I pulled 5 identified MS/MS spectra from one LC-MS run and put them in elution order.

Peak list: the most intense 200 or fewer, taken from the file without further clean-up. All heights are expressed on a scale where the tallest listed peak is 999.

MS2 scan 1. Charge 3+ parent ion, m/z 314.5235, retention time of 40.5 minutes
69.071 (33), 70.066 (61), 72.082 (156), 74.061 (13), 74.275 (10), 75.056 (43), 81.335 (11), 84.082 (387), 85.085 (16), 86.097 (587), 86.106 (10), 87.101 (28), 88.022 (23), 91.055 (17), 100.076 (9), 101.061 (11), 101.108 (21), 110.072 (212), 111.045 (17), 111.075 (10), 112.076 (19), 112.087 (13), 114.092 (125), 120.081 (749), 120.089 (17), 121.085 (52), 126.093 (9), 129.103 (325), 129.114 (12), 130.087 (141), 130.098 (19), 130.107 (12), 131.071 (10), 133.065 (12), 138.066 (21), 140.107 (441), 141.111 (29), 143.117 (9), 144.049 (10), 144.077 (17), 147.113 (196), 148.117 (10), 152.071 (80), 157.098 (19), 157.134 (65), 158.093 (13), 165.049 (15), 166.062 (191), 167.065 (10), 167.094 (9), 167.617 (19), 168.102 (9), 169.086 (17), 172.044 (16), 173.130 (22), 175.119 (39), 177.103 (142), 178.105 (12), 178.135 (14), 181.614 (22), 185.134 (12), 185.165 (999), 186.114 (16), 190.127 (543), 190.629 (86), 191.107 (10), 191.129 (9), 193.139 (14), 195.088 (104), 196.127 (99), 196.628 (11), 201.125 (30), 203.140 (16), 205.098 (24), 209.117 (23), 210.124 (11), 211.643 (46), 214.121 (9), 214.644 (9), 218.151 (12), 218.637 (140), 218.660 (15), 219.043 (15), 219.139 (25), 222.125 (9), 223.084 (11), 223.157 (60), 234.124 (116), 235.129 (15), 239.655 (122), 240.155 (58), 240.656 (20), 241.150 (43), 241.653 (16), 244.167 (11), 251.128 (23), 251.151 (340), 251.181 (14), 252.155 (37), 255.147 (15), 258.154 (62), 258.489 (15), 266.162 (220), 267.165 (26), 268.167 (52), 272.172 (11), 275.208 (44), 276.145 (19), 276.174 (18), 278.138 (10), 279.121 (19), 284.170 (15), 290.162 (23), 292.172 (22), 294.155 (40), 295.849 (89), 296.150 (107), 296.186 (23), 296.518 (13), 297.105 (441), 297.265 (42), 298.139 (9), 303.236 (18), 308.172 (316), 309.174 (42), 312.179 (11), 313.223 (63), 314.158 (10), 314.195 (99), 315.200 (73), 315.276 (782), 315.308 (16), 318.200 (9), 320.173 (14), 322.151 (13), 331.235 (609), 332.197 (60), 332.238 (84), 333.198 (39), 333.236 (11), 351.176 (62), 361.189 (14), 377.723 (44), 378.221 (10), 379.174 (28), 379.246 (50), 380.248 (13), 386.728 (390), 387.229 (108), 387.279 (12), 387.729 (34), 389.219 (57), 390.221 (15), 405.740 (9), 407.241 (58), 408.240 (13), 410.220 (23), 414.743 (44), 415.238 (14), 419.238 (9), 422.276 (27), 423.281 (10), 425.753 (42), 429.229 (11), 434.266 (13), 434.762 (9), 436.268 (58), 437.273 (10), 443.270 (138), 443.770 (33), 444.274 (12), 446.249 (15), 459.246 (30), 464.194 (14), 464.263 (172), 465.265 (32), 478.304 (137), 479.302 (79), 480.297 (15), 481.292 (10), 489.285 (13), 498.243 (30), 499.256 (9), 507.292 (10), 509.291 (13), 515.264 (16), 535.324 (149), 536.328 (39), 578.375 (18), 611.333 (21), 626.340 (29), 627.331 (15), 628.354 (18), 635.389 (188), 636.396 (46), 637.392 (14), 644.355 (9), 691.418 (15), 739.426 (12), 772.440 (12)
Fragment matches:
m/z 147.113: y1
m/z 74.061: y1^2
m/z 331.235: y2
m/z 478.304: y3
m/z 239.655: y3^2
m/z 535.324: y4
m/z 268.167: y4^2
m/z 691.418: y6
m/z 414.743: y7^2
m/z 251.151: b2
m/z 308.172: b3
m/z 407.241: b4
m/z 464.263: b5
m/z 611.333: b6
m/z 129.103: y1-H2O
m/z 130.087: y1-NH3
m/z 313.223: y2-H2O
m/z 290.162: b3-H2O
m/z 446.249: b5-H2O
m/z 223.157: a2
m/z 379.246: a4
m/z 436.268: a5
m/z 214.121: int(GVG)
m/z 294.155: int(HGV)
m/z 351.176: int(HGVG)
m/z 361.189: int(GVGF)
m/z 389.219: int(GFK(+56.03))
m/z 72.082: imm(V)
m/z 84.082: imm(K-NH3)
m/z 86.097: imm(L/I)
m/z 101.108: imm(K)
m/z 110.072: imm(H)
m/z 120.081: imm(F)
m/z 85.085: imm(K-NH3) M+1
m/z 87.101: imm(L/I) M+1
m/z 111.075: imm(H) M+1
m/z 121.085: imm(F) M+1
m/z 148.117: y1 M+1
m/z 240.155: y3^2 M+1
m/z 240.656: y3^2 M+2
m/z 252.155: b2 M+1
m/z 309.174: b3 M+1
m/z 332.238: y2 M+1
m/z 380.248: a4 M+1
m/z 390.221: int(GFK(+56.03)) M+1
m/z 408.240: b4 M+1
m/z 437.273: a5 M+1
m/z 465.265: b5 M+1
m/z 536.328: y4 M+1
Putative peptide: IHGVGFK(+56.03)K
Certainty: 90%
Other contenders: none in contention
PTMs: propionylation on K7; Theoretical neutral mass: 940.5494 Da; Intensity explained: 41%; Residues the ladder does not order: none

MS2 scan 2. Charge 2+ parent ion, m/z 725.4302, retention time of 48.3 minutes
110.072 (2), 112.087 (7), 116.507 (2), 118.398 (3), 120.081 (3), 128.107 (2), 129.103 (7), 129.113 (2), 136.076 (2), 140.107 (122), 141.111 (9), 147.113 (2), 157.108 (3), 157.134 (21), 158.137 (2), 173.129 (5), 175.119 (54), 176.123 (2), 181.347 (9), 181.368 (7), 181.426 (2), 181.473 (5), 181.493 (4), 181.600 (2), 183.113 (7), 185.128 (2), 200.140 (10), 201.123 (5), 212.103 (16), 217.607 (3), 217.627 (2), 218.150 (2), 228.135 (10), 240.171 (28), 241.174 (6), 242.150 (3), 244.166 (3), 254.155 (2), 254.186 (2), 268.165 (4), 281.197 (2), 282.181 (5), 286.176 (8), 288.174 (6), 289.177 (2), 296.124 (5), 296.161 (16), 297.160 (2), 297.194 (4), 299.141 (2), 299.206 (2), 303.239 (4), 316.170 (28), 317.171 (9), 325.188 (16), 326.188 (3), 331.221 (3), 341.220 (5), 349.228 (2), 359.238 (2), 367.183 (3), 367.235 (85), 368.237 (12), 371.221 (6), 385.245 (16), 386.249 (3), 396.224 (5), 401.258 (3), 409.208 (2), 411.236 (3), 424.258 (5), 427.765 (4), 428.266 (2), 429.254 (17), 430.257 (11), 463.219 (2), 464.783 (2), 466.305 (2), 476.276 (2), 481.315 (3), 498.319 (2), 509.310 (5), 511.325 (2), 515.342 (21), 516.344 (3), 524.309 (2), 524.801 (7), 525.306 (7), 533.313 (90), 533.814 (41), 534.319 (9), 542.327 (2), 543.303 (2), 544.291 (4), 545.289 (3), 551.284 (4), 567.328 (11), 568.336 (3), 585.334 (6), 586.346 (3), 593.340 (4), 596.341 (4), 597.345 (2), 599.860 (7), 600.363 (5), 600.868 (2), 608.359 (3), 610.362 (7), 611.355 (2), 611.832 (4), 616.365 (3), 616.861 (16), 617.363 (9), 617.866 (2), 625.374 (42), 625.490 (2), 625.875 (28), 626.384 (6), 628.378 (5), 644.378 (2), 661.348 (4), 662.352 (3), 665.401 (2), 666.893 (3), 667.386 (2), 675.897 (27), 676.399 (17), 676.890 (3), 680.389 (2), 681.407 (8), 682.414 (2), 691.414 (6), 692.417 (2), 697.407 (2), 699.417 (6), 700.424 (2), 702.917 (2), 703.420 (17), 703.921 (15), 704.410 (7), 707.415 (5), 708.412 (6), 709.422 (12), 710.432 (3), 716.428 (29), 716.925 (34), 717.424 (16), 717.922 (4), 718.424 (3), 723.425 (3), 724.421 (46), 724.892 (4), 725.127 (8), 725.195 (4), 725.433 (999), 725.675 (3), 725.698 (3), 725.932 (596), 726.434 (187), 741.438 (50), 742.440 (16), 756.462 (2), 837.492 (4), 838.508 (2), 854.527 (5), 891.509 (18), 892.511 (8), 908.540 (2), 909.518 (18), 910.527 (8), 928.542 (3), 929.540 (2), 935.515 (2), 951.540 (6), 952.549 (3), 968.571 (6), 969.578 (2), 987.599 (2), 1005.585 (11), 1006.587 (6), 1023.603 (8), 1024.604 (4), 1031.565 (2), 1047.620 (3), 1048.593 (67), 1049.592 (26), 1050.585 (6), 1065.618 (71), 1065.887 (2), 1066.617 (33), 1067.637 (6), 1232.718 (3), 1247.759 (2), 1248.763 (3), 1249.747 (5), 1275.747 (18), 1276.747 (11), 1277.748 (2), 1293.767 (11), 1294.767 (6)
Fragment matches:
m/z 175.119: y1
m/z 331.221: y2
m/z 515.342: y4
m/z 644.378: y5
m/z 741.438: y6
m/z 371.221: y6^2
m/z 854.527: y7
m/z 427.765: y7^2
m/z 968.571: y8
m/z 1065.618: y9
m/z 533.313: y9^2
m/z 1249.747: y10
m/z 625.374: y10^2
m/z 675.897: y11^2
m/z 201.123: b2
m/z 385.245: b3
m/z 596.341: b5
m/z 709.422: b6
m/z 935.515: b8
m/z 1275.747: b11
m/z 157.108: y1-H2O
m/z 498.319: y4-NH3
m/z 723.425: y6-H2O
m/z 837.492: y7-NH3
m/z 951.540: y8-NH3
m/z 476.276: y8-NH3^2
m/z 1048.593: y9-NH3
m/z 524.309: y9-H2O^2
m/z 524.801: y9-NH3^2
m/z 1232.718: y10-NH3
m/z 616.365: y10-H2O^2
m/z 616.861: y10-NH3^2
m/z 666.893: y11-H2O^2
m/z 667.386: y11-NH3^2
m/z 183.113: b2-H2O
m/z 367.235: b3-H2O
m/z 691.414: b6-H2O
m/z 173.129: a2
m/z 716.428: prec-H2O^2
m/z 716.925: prec-NH3^2
m/z 725.433: prec^2
m/z 157.134: int(AI-CO)
m/z 185.128: int(AI)
m/z 200.140: int(NI-CO)
m/z 212.103: int(PN)
m/z 228.135: int(NI)
m/z 254.186: int(K(+56.03)P-CO)
m/z 268.165: int(TK(+56.03)-H2O)
m/z 282.181: int(K(+56.03)P)
m/z 286.176: int(TK(+56.03))
m/z 325.188: int(PNI)
m/z 396.224: int(K(+56.03)PN)
m/z 509.310: int(K(+56.03)PNI)
m/z 551.284: int(PNIPE)
m/z 567.328: int(PEAIR)
m/z 112.087: imm(R-NH3)
m/z 129.113: imm(R)
m/z 158.137: int(AI-CO) M+1
m/z 176.123: y1 M+1
m/z 326.188: int(PNI) M+1
m/z 368.237: b3-H2O M+1
m/z 386.249: b3 M+1
m/z 428.266: y7^2 M+1
m/z 516.344: y4 M+1
m/z 525.306: y9-NH3^2 M+1
m/z 533.814: y9^2 M+1
m/z 534.319: y9^2 M+2
m/z 568.336: int(PEAIR) M+1
m/z 597.345: b5 M+1
m/z 617.363: y10-NH3^2 M+1
m/z 617.866: y10-NH3^2 M+2
m/z 625.875: y10^2 M+1
m/z 676.399: y11^2 M+1
m/z 692.417: b6-H2O M+1
m/z 710.432: b6 M+1
m/z 717.424: prec-NH3^2 M+1
m/z 717.922: prec-NH3^2 M+2
m/z 718.424: prec-NH3^2 M+3
m/z 725.932: prec^2 M+1
m/z 726.434: prec^2 M+2
m/z 742.440: y6 M+1
m/z 952.549: y8-NH3 M+1
m/z 969.578: y8 M+1
m/z 1049.592: y9-NH3 M+1
m/z 1066.617: y9 M+1
m/z 1276.747: b11 M+1
m/z 1277.748: b11 M+2
Putative peptide: VTK(+56.03)PNIPEAIRR
Certainty: 90%
Other contenders: none in contention
PTMs: propionylation on K3; Theoretical neutral mass: 1448.8463 Da; Intensity explained: 80%; Residues the ladder does not order: A9-I10

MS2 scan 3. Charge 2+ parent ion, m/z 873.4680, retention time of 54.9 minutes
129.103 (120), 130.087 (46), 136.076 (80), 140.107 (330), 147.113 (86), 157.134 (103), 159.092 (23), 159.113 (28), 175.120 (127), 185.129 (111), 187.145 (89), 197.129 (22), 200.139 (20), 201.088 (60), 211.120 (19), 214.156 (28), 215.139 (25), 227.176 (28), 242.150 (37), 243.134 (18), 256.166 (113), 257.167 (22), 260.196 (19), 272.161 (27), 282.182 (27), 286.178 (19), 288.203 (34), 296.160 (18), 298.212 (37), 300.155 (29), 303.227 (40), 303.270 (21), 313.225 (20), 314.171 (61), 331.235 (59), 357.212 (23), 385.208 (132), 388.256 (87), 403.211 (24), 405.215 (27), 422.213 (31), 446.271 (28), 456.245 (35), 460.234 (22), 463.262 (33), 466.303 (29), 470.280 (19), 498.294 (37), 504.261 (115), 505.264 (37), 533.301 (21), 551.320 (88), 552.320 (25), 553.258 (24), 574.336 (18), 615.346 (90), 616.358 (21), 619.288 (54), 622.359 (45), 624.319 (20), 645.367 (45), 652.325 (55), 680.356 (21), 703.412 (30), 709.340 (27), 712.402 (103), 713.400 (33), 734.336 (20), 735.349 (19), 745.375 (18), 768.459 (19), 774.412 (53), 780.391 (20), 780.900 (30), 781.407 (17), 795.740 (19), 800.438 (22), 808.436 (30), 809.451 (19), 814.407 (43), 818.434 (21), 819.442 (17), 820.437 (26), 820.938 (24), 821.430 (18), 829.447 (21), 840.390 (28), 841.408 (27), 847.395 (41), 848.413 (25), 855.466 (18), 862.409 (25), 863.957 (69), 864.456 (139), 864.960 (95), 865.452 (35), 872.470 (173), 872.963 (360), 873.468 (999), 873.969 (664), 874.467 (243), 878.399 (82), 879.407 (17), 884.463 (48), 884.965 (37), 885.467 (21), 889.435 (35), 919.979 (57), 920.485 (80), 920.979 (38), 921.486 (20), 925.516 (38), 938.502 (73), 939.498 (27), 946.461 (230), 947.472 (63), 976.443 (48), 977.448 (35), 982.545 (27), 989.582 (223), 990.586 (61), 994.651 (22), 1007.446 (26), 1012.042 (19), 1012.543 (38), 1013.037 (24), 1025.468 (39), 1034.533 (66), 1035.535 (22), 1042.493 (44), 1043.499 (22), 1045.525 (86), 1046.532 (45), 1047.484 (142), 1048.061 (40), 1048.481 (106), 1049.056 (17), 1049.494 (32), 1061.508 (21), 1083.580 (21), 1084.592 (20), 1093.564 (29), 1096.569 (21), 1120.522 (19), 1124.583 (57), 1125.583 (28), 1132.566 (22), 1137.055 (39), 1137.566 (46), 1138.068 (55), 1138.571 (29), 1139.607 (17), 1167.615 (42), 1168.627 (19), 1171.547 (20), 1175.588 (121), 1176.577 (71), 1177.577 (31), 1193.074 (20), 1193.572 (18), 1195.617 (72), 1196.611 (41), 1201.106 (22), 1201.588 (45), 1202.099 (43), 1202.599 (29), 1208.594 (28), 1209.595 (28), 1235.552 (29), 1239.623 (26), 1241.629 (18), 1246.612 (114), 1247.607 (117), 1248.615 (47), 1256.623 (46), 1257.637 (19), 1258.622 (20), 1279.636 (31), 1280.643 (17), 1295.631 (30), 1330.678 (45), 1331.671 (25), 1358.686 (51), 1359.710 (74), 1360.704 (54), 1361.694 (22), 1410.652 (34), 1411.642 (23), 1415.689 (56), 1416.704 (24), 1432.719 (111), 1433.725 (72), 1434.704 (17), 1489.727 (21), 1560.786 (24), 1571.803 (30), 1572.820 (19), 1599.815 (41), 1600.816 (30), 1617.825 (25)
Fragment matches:
m/z 147.113: y1
m/z 331.235: y2
m/z 388.256: y3
m/z 551.320: y4
m/z 622.359: y5
m/z 808.436: y6
m/z 1034.533: y8
m/z 470.280: b4
m/z 712.402: b6
m/z 809.451: b7
m/z 938.502: b8
m/z 1124.583: b9
m/z 1195.617: b10
m/z 1358.686: b11
m/z 1415.689: b12
m/z 1599.815: b13
m/z 129.103: y1-H2O
m/z 130.087: y1-NH3
m/z 313.225: y2-H2O
m/z 460.234: y7-H2O^2
m/z 829.447: y13-NH3^2
m/z 211.120: b2-NH3
m/z 920.485: b8-H2O
m/z 1167.615: a10
m/z 1330.678: a11
m/z 864.456: prec-H2O^2
m/z 873.468: prec^2
m/z 405.215: int(YGK(+56.03))
m/z 136.076: imm(Y)
m/z 159.092: imm(W)
m/z 552.320: y4 M+1
m/z 713.400: b6 M+1
m/z 864.960: prec-H2O^2 M+1
m/z 873.969: prec^2 M+1
m/z 874.467: prec^2 M+2
m/z 921.486: b8-H2O M+1
m/z 939.498: b8 M+1
m/z 1035.535: y8 M+1
m/z 1125.583: b9 M+1
m/z 1168.627: a10 M+1
m/z 1196.611: b10 M+1
m/z 1331.671: a11 M+1
m/z 1416.704: b12 M+1
m/z 1600.816: b13 M+1
Putative peptide: ARLEIEPEWAYGK(+56.03)K
Certainty: 85%
Other contenders: none in contention
PTMs: propionylation on K13; Theoretical neutral mass: 1744.9148 Da; Intensity explained: 35%; Residues the ladder does not order: A1-E4, I5-E6

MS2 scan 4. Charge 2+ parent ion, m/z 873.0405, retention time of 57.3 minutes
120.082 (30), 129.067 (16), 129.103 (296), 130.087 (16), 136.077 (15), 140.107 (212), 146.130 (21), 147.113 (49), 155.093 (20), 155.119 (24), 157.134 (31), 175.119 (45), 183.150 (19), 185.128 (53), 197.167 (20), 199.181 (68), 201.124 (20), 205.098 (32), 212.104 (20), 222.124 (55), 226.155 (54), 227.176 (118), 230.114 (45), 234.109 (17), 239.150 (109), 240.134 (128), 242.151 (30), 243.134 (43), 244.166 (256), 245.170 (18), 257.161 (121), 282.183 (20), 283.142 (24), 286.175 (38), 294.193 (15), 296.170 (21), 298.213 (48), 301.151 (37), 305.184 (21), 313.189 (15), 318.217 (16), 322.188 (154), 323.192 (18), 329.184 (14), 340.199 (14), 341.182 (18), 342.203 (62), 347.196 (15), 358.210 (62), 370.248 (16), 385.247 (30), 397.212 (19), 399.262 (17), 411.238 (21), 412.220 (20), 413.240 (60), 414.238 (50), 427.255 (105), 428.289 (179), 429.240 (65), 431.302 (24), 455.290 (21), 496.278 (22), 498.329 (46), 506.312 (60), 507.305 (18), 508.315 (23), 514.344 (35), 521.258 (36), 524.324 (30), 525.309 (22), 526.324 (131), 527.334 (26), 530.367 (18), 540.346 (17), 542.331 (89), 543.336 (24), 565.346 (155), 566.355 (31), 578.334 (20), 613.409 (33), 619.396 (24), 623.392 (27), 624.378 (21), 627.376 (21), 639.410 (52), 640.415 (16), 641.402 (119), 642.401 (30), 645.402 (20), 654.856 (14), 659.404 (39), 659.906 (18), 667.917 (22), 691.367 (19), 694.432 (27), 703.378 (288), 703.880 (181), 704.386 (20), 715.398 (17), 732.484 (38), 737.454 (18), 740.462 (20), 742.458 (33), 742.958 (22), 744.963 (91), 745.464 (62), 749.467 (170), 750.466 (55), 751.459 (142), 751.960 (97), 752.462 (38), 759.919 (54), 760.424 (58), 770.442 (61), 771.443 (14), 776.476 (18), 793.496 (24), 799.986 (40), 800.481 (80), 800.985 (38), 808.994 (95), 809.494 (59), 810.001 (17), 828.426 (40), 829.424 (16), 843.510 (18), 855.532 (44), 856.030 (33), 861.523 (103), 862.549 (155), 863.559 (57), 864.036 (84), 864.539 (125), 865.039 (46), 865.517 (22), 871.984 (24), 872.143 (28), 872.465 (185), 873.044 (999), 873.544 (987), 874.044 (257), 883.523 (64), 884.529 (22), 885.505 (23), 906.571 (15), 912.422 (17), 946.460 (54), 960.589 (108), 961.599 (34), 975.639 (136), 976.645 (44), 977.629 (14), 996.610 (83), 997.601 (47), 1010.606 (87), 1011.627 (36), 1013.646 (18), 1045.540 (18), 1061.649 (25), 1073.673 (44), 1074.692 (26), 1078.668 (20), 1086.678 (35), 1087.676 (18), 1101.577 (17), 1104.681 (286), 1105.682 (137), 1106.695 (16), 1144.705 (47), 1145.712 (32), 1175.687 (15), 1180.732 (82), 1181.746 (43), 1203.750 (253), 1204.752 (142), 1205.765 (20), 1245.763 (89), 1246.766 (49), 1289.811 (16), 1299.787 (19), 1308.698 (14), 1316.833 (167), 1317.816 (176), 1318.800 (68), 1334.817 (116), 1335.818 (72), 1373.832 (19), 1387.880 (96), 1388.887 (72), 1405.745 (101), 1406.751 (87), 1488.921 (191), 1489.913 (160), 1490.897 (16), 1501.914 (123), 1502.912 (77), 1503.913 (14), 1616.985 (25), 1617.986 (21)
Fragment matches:
m/z 147.113: y1
m/z 244.166: y2
m/z 428.289: y3
m/z 565.346: y4
m/z 749.467: y5
m/z 862.549: y6
m/z 975.639: y7
m/z 1104.681: y8
m/z 1203.750: y9
m/z 1316.833: y10
m/z 1387.880: y11
m/z 1488.921: y12
m/z 744.963: y12^2
m/z 1616.985: y13
m/z 808.994: y13^2
m/z 257.161: b2
m/z 358.210: b3
m/z 542.331: b5
m/z 641.402: b6
m/z 770.442: b7
m/z 883.523: b8
m/z 996.610: b9
m/z 1180.732: b10
m/z 659.404: b11^2
m/z 1501.914: b12
m/z 751.459: b12^2
m/z 799.986: b13^2
m/z 129.103: y1-H2O
m/z 130.087: y1-NH3
m/z 226.155: y2-H2O
m/z 1086.678: y8-H2O
m/z 800.481: y13-NH3^2
m/z 239.150: b2-H2O
m/z 240.134: b2-NH3
m/z 340.199: b3-H2O
m/z 341.182: b3-NH3
m/z 411.238: b4-H2O
m/z 412.220: b4-NH3
m/z 524.324: b5-H2O
m/z 525.309: b5-NH3
m/z 623.392: b6-H2O
m/z 624.378: b6-NH3
m/z 865.517: b8-H2O
m/z 1299.787: b11-H2O
m/z 742.458: b12-H2O^2
m/z 613.409: a6
m/z 855.532: a8
m/z 864.036: prec-H2O^2
m/z 873.044: prec^2
m/z 157.134: int(AL-CO)
m/z 185.128: int(AL)
m/z 199.181: int(LL-CO)
m/z 212.104: int(QT-H2O)
m/z 227.176: int(LL)
m/z 230.114: int(QT)
m/z 243.134: int(EL)
m/z 282.183: int(K(+56.03)P)
m/z 283.142: int(QTA-H2O)
m/z 286.175: int(TAL)
m/z 294.193: int(K(+56.03)H-CO)
m/z 298.213: int(LK(+56.03))
m/z 301.151: int(QTA)
m/z 322.188: int(K(+56.03)H)
m/z 342.203: int(LVE)
m/z 385.247: int(TALV)
m/z 413.240: int(ALVE)
m/z 414.238: int(QTAL)
m/z 455.290: int(LVEL)
m/z 506.312: int(K(+56.03)HK(+56.03))
m/z 619.396: int(LK(+56.03)HK(+56.03))
m/z 245.170: y2 M+1
m/z 323.192: int(K(+56.03)H) M+1
m/z 543.336: b5 M+1
m/z 566.355: y4 M+1
m/z 642.401: b6 M+1
m/z 659.906: b11^2 M+1
m/z 742.958: b12-H2O^2 M+1
m/z 745.464: y12^2 M+1
m/z 750.466: y5 M+1
m/z 751.960: b12^2 M+1
m/z 752.462: b12^2 M+2
m/z 771.443: b7 M+1
m/z 800.985: y13-NH3^2 M+1
m/z 809.494: y13^2 M+1
m/z 810.001: y13^2 M+2
m/z 863.559: y6 M+1
m/z 864.539: prec-H2O^2 M+1
m/z 865.039: prec-H2O^2 M+2
m/z 873.544: prec^2 M+1
m/z 874.044: prec^2 M+2
m/z 884.529: b8 M+1
m/z 976.645: y7 M+1
m/z 1087.676: y8-H2O M+1
m/z 1105.682: y8 M+1
m/z 1106.695: y8 M+2
m/z 1181.746: b10 M+1
m/z 1204.752: y9 M+1
m/z 1205.765: y9 M+2
m/z 1388.887: y11 M+1
m/z 1489.913: y12 M+1
m/z 1502.912: b12 M+1
m/z 1503.913: b12 M+2
m/z 1617.986: y13 M+1
Putative peptide: KQTALVELLK(+56.03)HK(+56.03)PK
Certainty: 90%
Other contenders: none in contention
PTMs: propionylation on K10 and propionylation on K12; Theoretical neutral mass: 1744.0611 Da; Intensity explained: 69%; Residues the ladder does not order: none

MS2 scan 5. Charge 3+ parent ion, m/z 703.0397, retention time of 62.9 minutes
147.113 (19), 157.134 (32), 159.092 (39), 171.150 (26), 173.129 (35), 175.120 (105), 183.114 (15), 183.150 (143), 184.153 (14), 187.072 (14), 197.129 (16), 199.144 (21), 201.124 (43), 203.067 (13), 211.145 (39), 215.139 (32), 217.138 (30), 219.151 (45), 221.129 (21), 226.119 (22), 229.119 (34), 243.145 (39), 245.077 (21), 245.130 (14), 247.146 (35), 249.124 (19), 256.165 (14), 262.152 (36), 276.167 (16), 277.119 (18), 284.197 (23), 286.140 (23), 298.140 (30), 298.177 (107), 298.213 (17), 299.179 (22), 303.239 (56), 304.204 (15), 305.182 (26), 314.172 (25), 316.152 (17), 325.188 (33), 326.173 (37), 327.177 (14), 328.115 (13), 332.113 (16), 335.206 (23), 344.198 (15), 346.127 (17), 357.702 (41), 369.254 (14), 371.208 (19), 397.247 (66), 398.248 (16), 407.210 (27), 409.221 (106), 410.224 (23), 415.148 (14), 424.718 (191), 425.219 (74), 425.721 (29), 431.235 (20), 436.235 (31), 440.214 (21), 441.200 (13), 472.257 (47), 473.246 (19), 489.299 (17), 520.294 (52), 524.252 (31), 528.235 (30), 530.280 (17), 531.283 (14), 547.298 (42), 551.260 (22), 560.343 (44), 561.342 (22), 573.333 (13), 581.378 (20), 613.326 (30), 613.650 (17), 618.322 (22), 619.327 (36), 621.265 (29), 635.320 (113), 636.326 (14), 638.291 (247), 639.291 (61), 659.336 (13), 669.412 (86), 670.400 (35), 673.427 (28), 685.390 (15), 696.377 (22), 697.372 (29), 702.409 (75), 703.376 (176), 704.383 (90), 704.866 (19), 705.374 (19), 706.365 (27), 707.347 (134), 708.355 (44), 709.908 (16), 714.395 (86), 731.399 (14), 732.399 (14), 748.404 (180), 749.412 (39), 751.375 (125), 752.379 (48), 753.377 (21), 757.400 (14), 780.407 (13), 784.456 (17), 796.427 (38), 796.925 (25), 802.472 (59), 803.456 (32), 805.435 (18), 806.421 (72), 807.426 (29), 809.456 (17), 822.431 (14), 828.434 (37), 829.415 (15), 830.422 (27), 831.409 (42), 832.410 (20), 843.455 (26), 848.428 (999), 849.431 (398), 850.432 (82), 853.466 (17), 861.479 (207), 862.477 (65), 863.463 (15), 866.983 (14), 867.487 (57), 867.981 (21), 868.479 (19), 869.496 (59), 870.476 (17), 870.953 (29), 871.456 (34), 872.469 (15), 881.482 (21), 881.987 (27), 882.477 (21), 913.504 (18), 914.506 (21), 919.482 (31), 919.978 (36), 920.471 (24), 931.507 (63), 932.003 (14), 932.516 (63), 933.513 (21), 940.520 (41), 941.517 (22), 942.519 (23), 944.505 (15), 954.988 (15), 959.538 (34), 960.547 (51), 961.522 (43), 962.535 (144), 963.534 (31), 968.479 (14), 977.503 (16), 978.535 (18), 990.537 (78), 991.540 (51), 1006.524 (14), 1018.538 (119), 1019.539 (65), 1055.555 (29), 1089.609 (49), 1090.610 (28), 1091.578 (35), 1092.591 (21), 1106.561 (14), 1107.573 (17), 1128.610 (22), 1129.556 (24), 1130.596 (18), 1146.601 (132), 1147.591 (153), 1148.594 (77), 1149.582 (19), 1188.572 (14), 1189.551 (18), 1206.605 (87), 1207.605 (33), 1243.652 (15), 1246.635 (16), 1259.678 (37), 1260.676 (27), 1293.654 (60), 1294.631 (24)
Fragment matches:
m/z 175.120: y1
m/z 262.152: y2
m/z 409.221: y3
m/z 524.252: y4
m/z 638.291: y5
m/z 751.375: y6
m/z 848.428: y7
m/z 424.718: y7^2
m/z 961.522: y8
m/z 1018.538: y9
m/z 1147.591: y10
m/z 1246.635: y11
m/z 243.145: b2
m/z 344.198: b3
m/z 530.280: b4
m/z 714.395: b5
m/z 357.702: b5^2
m/z 431.235: b6^2
m/z 1146.601: b9
m/z 1259.678: b10
m/z 245.130: y2-NH3
m/z 621.265: y5-NH3
m/z 830.422: y7-H2O
m/z 831.409: y7-NH3
m/z 226.119: b2-NH3
m/z 696.377: b5-H2O
m/z 843.455: b6-H2O
m/z 942.519: b7-H2O
m/z 472.257: b7-NH3^2
m/z 183.150: int(LP-CO)
m/z 187.072: int(EG)
m/z 201.124: int(VE-CO)
m/z 211.145: int(LP)
m/z 219.151: int(FV-CO)
m/z 229.119: int(VE)
m/z 247.146: int(FV)
m/z 286.140: int(VEG)
m/z 325.188: int(PIN)
m/z 371.208: int(WK(+56.03))
m/z 440.214: int(PIND)
m/z 619.327: int(TWK(+56.03)F)
m/z 159.092: imm(W)
m/z 184.153: int(LP-CO) M+1
m/z 410.224: y3 M+1
m/z 425.219: y7^2 M+1
m/z 425.721: y7^2 M+2
m/z 639.291: y5 M+1
m/z 752.379: y6 M+1
m/z 753.377: y6 M+2
m/z 832.410: y7-NH3 M+1
m/z 849.431: y7 M+1
m/z 850.432: y7 M+2
m/z 1019.539: y9 M+1
m/z 1148.594: y10 M+1
m/z 1260.676: b10 M+1
Putative peptide: NKTWK(+56.03)FVEGLPINDFSR
Certainty: 90%
Other contenders: none in contention
PTMs: propionylation on K5; Theoretical neutral mass: 2106.0898 Da; Intensity explained: 46%; Residues the ladder does not order: N1-K2

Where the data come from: The material is from Homo sapiens. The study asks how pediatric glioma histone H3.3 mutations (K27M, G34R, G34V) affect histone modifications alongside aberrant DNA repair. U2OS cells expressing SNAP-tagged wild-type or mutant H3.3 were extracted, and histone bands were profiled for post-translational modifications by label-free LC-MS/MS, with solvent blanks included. Experimental condition: strain: U2OS; material: cells (histone gel bands from total extract). Proteolysis was carried out with trypsin. Acquisition details: instrument Q Exactive HF, fragmentation HCD.